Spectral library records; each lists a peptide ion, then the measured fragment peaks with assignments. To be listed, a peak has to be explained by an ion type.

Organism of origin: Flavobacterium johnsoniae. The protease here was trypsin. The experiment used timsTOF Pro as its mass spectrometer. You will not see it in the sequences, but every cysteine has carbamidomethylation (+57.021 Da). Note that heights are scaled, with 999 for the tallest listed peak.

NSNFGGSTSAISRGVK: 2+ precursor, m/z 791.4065
202.085;25 b2,
298.110;19 b3-H2O,
463.188;37 b4,
668.810;13 b14++,
681.859;24 y14-H2O++,
690.865;29 y14++,
730.458;12 y7,
734.375;67 y15++,
782.398;22 parent-H2O++,
1005.571;13 y10,
1006.576;17 y10 iso1,
1062.578;38 y11,
1101.617;11 y12-H2O,
1102.605;14 y12-NH3,
1119.611;65 y12,
1266.660;13 y13,
1581.798;999 parent
Confidence: 0.99

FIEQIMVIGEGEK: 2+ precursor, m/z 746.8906
233.168;124 a2,
261.159;87 b2,
333.176;218 y3,
390.198;461 b3,
472.258;99 int QIMV,
543.280;124 y10-H2O++,
552.286;153 y10++,
603.349;157 a5,
631.342;362 b5,
632.324;999 y6,
731.395;180 y7,
738.375;129 parent-NH3++,
861.458;99 b7,
862.437;624 y8,
975.521;339 y9,
976.520;397 y9 iso1,
1103.573;305 y10,
1232.624;982 y11
Confidence: 0.99

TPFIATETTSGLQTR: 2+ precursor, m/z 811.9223
276.168;21 y2,
429.246;51 int PFIA,
459.256;125 b4,
512.285;32 b5-H2O,
530.298;127 b5,
574.320;61 y5,
582.794;26 y11++,
613.334;22 b6-H2O,
661.366;33 y6,
762.404;68 y7,
843.430;51 b8-H2O,
861.427;21 b8,
863.456;76 y8,
944.458;25 b9-H2O,
992.499;128 y9,
1093.553;111 y10,
1147.563;32 y11-NH3,
1164.584;88 y11,
1277.675;74 y12,
1424.729;76 y13,
1622.838;999 parent
Confidence: 0.99